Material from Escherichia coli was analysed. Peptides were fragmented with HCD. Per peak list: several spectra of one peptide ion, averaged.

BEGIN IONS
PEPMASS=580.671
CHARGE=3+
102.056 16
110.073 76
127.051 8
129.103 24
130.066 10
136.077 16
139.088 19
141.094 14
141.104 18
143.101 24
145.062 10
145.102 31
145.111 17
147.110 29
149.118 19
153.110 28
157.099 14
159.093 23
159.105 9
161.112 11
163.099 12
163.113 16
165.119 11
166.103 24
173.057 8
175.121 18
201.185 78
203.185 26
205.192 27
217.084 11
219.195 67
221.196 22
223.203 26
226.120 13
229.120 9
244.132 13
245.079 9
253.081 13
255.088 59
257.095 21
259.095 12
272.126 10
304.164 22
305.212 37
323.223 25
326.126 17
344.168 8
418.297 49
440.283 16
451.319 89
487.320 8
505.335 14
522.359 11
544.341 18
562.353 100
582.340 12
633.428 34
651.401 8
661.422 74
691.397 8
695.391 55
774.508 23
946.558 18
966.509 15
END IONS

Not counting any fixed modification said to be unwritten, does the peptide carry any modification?
Yes, it is modified: an iTRAQ 8-plex tag on the N-terminus, deamidation on N6 and an iTRAQ 8-plex tag on K11.

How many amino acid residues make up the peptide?
It has 11 residues.

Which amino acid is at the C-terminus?
The residue is lysine (K).

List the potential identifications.
1) [iTRAQ8plex]-LSGVLN[Deamidated]GVDEK[iTRAQ8plex] 99%

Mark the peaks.
- y1, 451.32
- y3, 695.39
- y6, 966.51
- b1, 418.30
- b2, 505.34
- b3, 562.35
- b4, 661.42
- b5, 774.51
- b7, 946.56
- b2-H2O, 487.32
- b3-H2O, 544.34
- a4, 633.43
- internal SGV-H2O, 226.12
- internal SGV, 244.13
- internal N[Deamidated]GV, 272.13
- Imm-E, 102.06
- whole tag, 305.21

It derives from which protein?
Glycogen synthase (glgA, P0A6U8), residues 241 to 251.

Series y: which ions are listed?
y1, y3 and y6.

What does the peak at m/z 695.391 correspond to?
Peak m/z 695.391 -> y3: the last 3 residues (DEK), charge 1+.